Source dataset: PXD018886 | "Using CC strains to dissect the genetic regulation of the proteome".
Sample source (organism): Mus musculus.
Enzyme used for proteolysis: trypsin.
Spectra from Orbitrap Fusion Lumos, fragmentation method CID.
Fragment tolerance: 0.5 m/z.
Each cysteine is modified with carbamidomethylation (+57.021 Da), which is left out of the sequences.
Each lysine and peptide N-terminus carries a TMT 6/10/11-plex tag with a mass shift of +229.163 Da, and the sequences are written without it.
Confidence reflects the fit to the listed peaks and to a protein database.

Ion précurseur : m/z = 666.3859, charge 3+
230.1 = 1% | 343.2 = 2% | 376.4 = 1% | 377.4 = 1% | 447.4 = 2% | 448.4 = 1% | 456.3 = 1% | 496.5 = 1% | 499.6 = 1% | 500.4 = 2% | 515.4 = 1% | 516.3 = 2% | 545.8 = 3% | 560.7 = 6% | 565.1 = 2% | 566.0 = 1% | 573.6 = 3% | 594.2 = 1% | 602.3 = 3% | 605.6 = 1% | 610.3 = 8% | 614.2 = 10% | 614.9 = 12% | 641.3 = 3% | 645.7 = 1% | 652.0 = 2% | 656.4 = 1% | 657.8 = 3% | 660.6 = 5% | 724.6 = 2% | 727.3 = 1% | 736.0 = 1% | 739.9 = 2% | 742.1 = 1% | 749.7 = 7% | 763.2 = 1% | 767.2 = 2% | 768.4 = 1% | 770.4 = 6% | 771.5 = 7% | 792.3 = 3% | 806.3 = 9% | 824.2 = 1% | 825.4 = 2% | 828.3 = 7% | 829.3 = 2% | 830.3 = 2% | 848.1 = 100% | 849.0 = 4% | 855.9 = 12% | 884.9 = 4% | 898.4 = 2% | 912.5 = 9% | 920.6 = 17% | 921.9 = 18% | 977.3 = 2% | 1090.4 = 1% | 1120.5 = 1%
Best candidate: LLANEFSFPINIVLR, carrying a sodium ion in place of a proton (+21.982 Da) at an undetermined site 85% / anything else 15%
Protein: N-fatty-acyl-amino acid synthase/hydrolase PM20D1 (Pm20d1, Q8C165) | Protein's organism: Mus musculus | Neutral mass: 1996.136 Da
Identified fragments:
614.2	y5
641.3	b4
771.5	y13 2+
792.3	b5
806.3	b12 2+
828.3	y14 2+
855.9	b13 2+